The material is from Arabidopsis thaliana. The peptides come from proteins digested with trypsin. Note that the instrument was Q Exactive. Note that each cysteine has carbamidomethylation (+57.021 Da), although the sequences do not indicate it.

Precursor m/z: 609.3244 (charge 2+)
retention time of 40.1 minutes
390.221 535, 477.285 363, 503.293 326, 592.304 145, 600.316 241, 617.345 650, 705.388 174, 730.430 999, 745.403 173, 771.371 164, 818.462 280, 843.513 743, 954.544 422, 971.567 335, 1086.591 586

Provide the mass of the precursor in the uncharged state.
(m/z − 1.00728) × 2 = 1216.634 Da.

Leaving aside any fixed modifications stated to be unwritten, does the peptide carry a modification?
No, there is none to report.

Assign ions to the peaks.
390.22 y3+; 503.29 y4+; 600.32 p-H2O++; 617.35 y5+; 730.43 y6+; 843.51 y7+; 954.54 y8-NH3+; 971.57 y8+; 1086.59 y9+

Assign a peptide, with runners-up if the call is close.
1. MDQLLNLGWK 99%

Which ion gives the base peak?
m/z 730.430 is y6+: the last 6 residues (LNLGWK), charge 1+.